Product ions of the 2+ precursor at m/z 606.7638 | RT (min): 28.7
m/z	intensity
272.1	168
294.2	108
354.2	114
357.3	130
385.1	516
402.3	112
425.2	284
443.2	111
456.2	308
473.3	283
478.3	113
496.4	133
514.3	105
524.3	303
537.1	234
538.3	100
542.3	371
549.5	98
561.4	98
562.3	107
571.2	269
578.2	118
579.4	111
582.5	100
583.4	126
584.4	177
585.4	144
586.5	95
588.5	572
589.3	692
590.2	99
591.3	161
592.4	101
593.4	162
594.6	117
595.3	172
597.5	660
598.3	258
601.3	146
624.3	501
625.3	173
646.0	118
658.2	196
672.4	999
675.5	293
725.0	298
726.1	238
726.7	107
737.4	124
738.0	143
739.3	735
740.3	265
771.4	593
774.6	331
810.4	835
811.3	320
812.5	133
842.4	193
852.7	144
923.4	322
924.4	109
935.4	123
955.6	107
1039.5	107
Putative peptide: EC(cam)IADSGDFAK, probability 0.99
Mods: carbamidomethylation on C2 | Elemental formula: C50H77N13O20S | Calculated mass: 1211.5129 Da | Bond coverage: 6 of 10 | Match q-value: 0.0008 | Source protein: phenylalanine--tRNA ligase (CHLRE_09g389430v5, A8J168) | Precursor neutral mass: 1211.513 Da
Peak identities: 272.1 b2-H2O, 385.1 b3-H2O, 456.2 b4-H2O, 537.1 y5, 538.3 y5 13C, 542.3 y10++, 571.2 b5-H2O, 589.3 b5, 590.2 b5 13C, 597.5 prec-H2O++, 624.3 y6, 625.3 y6 13C, 658.2 b6-H2O, 739.3 y7, 740.3 y7 13C, 810.4 y8, 811.3 y8 13C, 923.4 y9, 924.4 y9 13C

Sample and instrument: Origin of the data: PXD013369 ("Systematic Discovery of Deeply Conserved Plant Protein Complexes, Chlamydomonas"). Derived from Chlamydomonas reinhardtii. Sample details: run type: fraction series; material: whole cells; fraction: 50. The proteins were cleaved with trypsin. Spectra were acquired by CID fragmentation. Fragment masses are of low resolution, good to about 0.5 m/z.